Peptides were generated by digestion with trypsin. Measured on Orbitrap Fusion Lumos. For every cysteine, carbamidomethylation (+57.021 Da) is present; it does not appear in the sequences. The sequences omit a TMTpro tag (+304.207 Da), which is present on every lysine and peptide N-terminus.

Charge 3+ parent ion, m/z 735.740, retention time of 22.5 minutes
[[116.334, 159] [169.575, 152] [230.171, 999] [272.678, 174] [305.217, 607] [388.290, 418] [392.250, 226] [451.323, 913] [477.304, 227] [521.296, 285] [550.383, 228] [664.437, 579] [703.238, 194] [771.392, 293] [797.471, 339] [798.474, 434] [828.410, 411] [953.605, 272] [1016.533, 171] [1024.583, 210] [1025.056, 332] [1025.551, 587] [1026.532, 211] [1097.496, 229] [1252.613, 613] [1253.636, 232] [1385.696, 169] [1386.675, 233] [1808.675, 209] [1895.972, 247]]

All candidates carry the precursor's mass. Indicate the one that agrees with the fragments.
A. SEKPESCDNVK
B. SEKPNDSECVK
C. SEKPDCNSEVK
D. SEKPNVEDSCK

Best fit: A

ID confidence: firm
Annotated peaks: 451.323 is y1, 1252.613 is y8, 305.217 is whole tag, 664.437 is y3, 828.410 is b9(2+), 771.392 is b8(2+), 521.296 is b2, 953.605 is b3, 550.383 is y2, 477.304 is b3(2+), 392.250 is b1, 1026.532 is y6, 703.238 is internal PESCDN